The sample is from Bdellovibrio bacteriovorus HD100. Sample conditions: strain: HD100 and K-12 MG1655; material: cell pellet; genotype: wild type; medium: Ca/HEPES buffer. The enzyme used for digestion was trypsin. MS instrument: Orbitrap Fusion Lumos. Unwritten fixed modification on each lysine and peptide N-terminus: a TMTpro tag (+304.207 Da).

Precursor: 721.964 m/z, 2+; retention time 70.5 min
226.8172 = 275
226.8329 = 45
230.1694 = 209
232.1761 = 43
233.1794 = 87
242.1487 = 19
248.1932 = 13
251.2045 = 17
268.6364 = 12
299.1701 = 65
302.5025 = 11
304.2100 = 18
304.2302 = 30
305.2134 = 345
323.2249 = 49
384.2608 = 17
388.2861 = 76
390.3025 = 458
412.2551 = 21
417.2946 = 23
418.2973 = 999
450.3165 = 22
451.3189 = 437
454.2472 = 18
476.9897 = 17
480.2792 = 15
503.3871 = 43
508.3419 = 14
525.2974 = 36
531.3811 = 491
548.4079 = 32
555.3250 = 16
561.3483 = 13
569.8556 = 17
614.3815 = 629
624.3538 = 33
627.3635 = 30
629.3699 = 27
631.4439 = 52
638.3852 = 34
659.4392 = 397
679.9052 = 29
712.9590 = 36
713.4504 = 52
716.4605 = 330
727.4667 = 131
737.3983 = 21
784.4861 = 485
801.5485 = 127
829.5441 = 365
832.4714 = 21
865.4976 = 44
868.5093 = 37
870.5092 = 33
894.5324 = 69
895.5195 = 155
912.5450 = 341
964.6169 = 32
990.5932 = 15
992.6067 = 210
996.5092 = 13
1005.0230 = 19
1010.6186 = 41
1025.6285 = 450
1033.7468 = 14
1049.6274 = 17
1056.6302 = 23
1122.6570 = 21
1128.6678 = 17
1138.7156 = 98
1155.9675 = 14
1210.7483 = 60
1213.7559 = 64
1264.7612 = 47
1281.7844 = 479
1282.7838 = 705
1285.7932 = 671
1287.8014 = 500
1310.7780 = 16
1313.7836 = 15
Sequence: IIQGIYK
Posterior probability: 99%
Modifications: only the fixed ones; Intensity explained: 61%; Backbone bonds with an ion: 6 of 6; Source protein: Putative flavoprotein (Bd1997, Q6MLL1); Position in protein: 21-27; Species: Bdellovibrio bacteriovorus; Order not shown by the fragments: none
Annotated peaks: 451.3189: y1 | 614.3815: y2 | 727.4667: y3 | 784.4861: y4 | 912.5450: y5 | 1025.6285: y6 | 418.2973: b1 | 531.3811: b2 | 659.4392: b3 | 716.4605: b4 | 829.5441: b5 | 992.6067: b6 | 895.5195: y5-NH3 | 390.3025: a1 | 503.3871: a2 | 631.4439: a3 | 801.5485: a5 | 964.6169: a6 | 712.9590: precursor-H2O++ | 713.4504: precursor-NH3++ | 242.1487: int(IQ) | 299.1701: int(IQG) | 412.2551: int(IQGI) | 305.2134: intact tag